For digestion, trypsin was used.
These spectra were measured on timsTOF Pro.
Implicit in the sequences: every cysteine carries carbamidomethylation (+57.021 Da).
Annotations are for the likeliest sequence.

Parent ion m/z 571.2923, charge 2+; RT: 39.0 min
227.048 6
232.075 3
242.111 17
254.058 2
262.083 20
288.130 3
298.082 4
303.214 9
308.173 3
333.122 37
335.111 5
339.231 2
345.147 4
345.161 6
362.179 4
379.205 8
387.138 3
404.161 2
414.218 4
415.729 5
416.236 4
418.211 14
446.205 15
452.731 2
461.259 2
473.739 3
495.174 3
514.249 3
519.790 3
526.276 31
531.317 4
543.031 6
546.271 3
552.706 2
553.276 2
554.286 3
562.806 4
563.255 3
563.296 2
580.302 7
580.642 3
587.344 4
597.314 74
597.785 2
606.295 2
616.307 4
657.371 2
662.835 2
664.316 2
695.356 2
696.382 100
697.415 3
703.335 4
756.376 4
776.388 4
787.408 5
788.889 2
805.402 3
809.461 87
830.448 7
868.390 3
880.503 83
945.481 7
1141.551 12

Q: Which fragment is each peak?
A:
m/z 379.205: y3 +GFR
m/z 526.276: y4 +F
m/z 597.314: y5 +A
m/z 696.382: y6 +V
m/z 809.461: y7 +I
m/z 880.503: y8 +A
m/z 262.083: b2 +TC
m/z 333.122: b3 +A
m/z 446.205: b4 +I
m/z 616.307: b6 +VA
m/z 362.179: y3-NH3
m/z 418.211: a4
m/z 232.075: CA internal

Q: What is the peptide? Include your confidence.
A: TCAIVAFGFR
Estimated probability: 0.99
Competing matches: none found

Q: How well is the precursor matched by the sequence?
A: The calculated m/z equals 571.2948; accordingly, the error equals -4.3 ppm.

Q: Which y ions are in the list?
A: y3, y4, y5, y6, y7 and y8.

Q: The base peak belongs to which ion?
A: The peak at m/z 696.382 is the ion y6, which here means the last 6 residues (VAFGFR), charge 1+.

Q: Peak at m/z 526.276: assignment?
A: m/z 526.276 represents y4, namely the last 4 residues (FGFR), charge 1+.